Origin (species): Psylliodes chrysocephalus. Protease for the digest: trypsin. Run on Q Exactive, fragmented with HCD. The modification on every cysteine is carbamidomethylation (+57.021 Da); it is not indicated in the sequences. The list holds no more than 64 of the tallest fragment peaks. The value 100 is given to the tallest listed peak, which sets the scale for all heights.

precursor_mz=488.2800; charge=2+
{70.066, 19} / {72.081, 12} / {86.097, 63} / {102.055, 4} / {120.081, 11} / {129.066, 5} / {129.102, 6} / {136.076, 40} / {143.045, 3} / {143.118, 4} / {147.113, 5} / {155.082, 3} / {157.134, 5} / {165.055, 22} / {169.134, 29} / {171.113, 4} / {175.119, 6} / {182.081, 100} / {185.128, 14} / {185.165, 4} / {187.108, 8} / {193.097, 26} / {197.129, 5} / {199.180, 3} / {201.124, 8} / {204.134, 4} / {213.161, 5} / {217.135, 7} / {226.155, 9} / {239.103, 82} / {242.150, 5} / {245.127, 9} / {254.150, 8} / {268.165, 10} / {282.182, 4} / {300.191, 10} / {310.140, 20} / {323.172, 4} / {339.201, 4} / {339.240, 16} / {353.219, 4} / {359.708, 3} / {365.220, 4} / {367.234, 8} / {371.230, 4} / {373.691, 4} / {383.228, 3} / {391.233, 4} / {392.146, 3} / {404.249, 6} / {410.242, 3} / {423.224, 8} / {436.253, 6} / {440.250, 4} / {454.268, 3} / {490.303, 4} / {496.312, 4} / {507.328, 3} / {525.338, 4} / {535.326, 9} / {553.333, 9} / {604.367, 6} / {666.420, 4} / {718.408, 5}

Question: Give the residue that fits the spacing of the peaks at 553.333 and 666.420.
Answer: Peak-to-peak difference 113.087; matches leucine or isoleucine (L/I), residue mass 113.084.

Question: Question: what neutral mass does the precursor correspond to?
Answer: 974.545 Da; that is (m/z − 1.00728) times 2.

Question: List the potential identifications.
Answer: LGPVSVIAGY (secure, 99%)

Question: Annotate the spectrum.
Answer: 182.081: y1+ | 239.103: y2+ | 310.140: y3+ | 423.224: y4+ | 171.113: b2+ | 268.165: b3+ | 367.234: b4+ | 454.268: b5+ | 553.333: b6+ | 666.420: b7+ | 436.253: b5-H2O+ | 535.326: b6-H2O+ | 143.118: a2+ | 339.240: a4+ | 525.338: a6+ | 129.066: internal AG | 155.082: internal GP | 157.134: internal IA-CO | 169.134: internal PV-CO | 185.128: internal IA | 185.165: internal VI-CO | 187.108: internal VS | 197.129: internal PV | 213.161: internal VI | 242.150: internal IAG | 254.150: internal GPV | 282.182: internal SVI-H2O | 300.191: internal SVI | 371.230: internal SVIA | 383.228: internal PVSV | 496.312: internal PVSVI | 70.066: imm P | 72.081: imm V | 86.097: imm L/I | 136.076: imm Y